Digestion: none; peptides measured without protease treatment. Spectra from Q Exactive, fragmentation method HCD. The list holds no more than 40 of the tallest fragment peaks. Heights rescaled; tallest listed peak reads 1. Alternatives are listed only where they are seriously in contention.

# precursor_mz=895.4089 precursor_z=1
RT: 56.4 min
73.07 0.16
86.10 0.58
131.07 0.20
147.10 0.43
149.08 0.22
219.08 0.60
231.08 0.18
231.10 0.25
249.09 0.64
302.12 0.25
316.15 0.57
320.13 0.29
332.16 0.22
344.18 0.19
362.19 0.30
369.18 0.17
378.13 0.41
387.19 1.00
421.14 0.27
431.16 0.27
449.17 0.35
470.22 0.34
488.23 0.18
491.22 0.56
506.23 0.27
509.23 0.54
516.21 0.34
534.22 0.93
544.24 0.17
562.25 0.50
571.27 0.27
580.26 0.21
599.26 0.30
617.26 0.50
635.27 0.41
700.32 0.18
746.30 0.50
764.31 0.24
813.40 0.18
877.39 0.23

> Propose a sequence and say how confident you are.
SDIAM(ox)TEL, 0.99

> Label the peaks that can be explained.
86.10 immonium L/I, 219.08 internal-AM(ox), 231.08 internal-M(ox)T-H2O, 231.10 internal-TE, 249.09 internal-M(ox)T, 302.12 internal-AM(ox)T-H2O, 316.15 b3+, 320.13 internal-AM(ox)T, 332.16 internal-IAM(ox), 344.18 y3-H2O+, 369.18 b4-H2O+, 378.13 internal-M(ox)TE, 387.19 b4+, 449.17 internal-AM(ox)TE, 470.22 b5-CH4SO+, 491.22 y4-H2O+, 506.23 a5+, 509.23 y4+, 516.21 b5-H2O+, 534.22 b5+, 562.25 y5-H2O+, 571.27 b6-CH4SO+, 580.26 y5+, 617.26 b6-H2O+, 635.27 b6+, 700.32 b7-CH4SO+, 746.30 b7-H2O+, 764.31 b7+, 877.39 precursor-H2O+

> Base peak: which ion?
Peak m/z 387.19 -> b4+: the first 4 residues (SDIA), charge 1+.

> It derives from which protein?
14-3-3 protein epsilon (YWHAE, P62258), residues 156 to 163.

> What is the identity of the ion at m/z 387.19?
The peak at m/z 387.19 is b4+: the first 4 residues (SDIA), charge 1+.

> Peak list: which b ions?
b3, b4, b5, b6 and b7.